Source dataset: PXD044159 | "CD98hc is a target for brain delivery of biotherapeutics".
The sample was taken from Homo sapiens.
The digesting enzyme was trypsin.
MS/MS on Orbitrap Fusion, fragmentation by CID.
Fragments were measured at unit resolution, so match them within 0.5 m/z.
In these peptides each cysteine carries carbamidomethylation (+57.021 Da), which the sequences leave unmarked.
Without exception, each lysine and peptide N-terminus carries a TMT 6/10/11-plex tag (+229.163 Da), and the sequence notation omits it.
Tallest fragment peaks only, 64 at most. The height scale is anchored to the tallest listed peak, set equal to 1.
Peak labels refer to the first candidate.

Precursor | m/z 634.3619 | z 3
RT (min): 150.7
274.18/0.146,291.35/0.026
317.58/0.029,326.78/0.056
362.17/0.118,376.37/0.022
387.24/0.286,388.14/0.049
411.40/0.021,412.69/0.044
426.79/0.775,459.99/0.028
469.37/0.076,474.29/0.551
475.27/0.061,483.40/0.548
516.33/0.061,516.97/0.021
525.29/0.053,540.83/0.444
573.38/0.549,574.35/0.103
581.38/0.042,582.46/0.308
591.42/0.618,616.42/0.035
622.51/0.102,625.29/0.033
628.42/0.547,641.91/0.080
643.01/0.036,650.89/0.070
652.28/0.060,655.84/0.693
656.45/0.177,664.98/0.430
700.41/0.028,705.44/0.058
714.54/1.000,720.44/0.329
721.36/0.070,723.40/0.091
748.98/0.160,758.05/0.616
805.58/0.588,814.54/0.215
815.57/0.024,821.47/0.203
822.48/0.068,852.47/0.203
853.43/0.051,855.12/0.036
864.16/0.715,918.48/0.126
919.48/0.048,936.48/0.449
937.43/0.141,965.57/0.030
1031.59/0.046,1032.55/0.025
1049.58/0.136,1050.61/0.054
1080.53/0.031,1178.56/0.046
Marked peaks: 274.18 = y2, 387.24 = y3, 474.29 = y4, 573.38 = y5, 720.44 = y6, 821.47 = y7, 411.40 = y7^2+, 936.48 = y8, 1049.58 = y9, 525.29 = y9^2+, 1178.56 = y10, 625.29 = y11^2+, 581.38 = b3, 291.35 = b3^2+, 326.78 = b4^2+, 723.40 = b5, 362.17 = b5^2+, 852.47 = b6, 426.79 = b6^2+, 965.57 = b7, 483.40 = b7^2+, 1080.53 = b8, 540.83 = b8^2+, 591.42 = b9^2+, 664.98 = b10^2+, 714.54 = b11^2+, 758.05 = b12^2+, 814.54 = b13^2+, 864.16 = b14^2+, 918.48 = y8-18, 1031.59 = y9-18, 516.33 = y9-18^2+, 616.42 = y11-18^2+, 582.46 = b9-18^2+, 655.84 = b10-18^2+, 748.98 = b12-18^2+, 805.58 = b13-18^2+, 855.12 = b14-18^2+, 628.42 = p-18^3+, 388.14 = y3 iso1, 475.27 = y4 iso1, 574.35 = y5 iso1, 721.36 = y6 iso1, 822.48 = y7 iso1, 853.43 = b6 iso1, 937.43 = y8 iso1, 1050.61 = y9 iso1
Match: HITAAEIDTFVSLVR - 99%
Chemical formula: C83[13C]4H142N21[15N]O25
Matched intensity: 93%
Bond coverage: 12 of 14
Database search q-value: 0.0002
Species: Homo sapiens
Neutral mass: 1900.064 Da
Order taken from the database: H1-T3